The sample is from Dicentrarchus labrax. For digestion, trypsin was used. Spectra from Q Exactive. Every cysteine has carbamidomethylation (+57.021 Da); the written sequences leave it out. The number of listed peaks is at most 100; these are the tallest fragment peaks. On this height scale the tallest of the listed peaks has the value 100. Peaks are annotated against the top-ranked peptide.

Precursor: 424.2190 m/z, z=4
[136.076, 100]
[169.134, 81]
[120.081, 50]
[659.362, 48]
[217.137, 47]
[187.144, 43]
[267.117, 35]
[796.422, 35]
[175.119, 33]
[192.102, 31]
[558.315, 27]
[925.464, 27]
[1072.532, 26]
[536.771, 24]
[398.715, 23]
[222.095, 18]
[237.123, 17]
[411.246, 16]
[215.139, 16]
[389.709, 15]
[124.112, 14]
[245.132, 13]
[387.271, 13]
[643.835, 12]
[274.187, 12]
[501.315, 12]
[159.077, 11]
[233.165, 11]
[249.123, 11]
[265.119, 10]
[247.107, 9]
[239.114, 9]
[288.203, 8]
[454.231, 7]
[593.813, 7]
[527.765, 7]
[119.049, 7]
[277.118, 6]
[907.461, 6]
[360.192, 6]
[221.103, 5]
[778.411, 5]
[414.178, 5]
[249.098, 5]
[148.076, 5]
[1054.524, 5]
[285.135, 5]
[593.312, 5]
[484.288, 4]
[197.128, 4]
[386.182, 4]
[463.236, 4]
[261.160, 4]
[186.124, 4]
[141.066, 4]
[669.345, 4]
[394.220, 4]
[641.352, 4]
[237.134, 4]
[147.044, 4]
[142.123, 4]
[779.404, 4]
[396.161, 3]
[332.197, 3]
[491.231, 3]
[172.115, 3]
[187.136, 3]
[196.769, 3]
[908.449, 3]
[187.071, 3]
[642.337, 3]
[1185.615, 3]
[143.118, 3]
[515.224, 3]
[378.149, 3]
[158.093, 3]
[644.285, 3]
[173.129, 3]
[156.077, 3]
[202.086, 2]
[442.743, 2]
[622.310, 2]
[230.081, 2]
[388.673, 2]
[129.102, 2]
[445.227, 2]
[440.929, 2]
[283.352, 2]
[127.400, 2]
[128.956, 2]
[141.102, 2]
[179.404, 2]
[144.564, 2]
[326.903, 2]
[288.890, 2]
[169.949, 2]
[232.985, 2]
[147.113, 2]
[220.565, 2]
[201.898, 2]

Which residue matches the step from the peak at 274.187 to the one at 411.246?
The difference is 137.059, which corresponds to histidine (H), residue mass 137.059.

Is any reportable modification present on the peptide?
No, there is none to report.

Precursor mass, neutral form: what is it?
From (m/z − 1.00728) × 4 we get 1692.847 Da.

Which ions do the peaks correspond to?
175.119: y1 +R; 274.187: y2 +V; 411.246: y3 +H; 558.315: y4 +F; 659.362: y5 +T; 796.422: y6 +H; 398.715: y6^2+; 925.464: y7 +E; 463.236: y7^2+; 1072.532: y8 +F; 536.771: y8^2+; 1185.615: y9 +I; 593.312: y9^2+; 643.835: y10^2+ +T; 245.132: b2 +IM; 158.093: y1-NH3; 394.220: y3-NH3; 641.352: y5-H2O; 642.337: y5-NH3; 778.411: y6-H2O; 389.709: y6-H2O^2+; 907.461: y7-H2O; 454.231: y7-H2O^2+; 1054.524: y8-H2O; 527.765: y8-H2O^2+; 491.231: b4-H2O; 217.137: a2; 187.144: internal-TI-CO; 197.128: internal-TI-H2O; 215.139: internal-TI; 221.103: internal-HT-H2O; 233.165: internal-IF-CO; 237.123: internal-YT-CO; 237.134: internal-HV; 239.114: internal-HT; 247.107: internal-YT-H2O; 249.123: internal-TF; 261.160: internal-IF; 265.119: internal-YT; 277.118: internal-FE; 285.135: internal-FH; 378.149: internal-MYT-H2O; 386.182: internal-HTF; 396.161: internal-MYT; 414.178: internal-FEH; 515.224: internal-FEHT; 120.081: immonium F; 136.076: immonium Y

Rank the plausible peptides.
IMYTIFEHTFHVR (secure)

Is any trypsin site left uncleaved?
None.

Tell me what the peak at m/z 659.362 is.
Identity of m/z 659.362: y5 - the last 5 residues (TFHVR), charge 1+.